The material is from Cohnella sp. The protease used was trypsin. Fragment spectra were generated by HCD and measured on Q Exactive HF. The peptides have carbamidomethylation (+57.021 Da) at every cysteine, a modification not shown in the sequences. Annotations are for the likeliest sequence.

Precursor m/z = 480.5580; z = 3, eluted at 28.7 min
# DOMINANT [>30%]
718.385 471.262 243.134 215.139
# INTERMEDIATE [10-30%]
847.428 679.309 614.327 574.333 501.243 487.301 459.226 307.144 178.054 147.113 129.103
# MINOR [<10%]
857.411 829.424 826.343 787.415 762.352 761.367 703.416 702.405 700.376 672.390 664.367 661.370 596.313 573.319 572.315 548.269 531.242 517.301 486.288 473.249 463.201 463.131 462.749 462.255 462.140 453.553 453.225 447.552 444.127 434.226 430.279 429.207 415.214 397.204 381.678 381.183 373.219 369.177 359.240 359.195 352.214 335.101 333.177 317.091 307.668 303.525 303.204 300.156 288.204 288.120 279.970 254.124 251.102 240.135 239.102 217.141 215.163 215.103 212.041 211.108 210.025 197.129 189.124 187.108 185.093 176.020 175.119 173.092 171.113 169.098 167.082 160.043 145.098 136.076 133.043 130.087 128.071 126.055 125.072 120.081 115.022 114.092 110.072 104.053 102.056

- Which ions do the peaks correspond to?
  102.06 imm(E) | 104.05 imm(M) | 129.10 y1-H2O | 130.09 y1-NH3 | 147.11 y1 | 254.12 b2-NH3 | 307.67 b5^2 | 333.18 y3 | 381.18 b6^2 | 434.23 y4 | 459.23 p-CH4SO^3 | 473.25 a4 | 501.24 b4 | 531.24 y5-NH3 | 548.27 y5 | 596.31 b5-H2O | 614.33 b5 | 679.31 y6 | 761.37 b6 | 762.35 y7-CH4SO | 826.34 y7

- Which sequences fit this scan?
  NRTELM[Oxidation]MNTGEK (firm)

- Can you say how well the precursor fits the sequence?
  Theoretical m/z 480.5588; mass error -1.6 ppm.

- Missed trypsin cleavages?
  1 altogether: after R2.

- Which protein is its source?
  Putative aldouronate transport system substrate-binding protein (DFP98_115177, A0A3D9JN80, Cohnella phaseoli), residues 109 to 120; it is shared, with other genes numbering 1.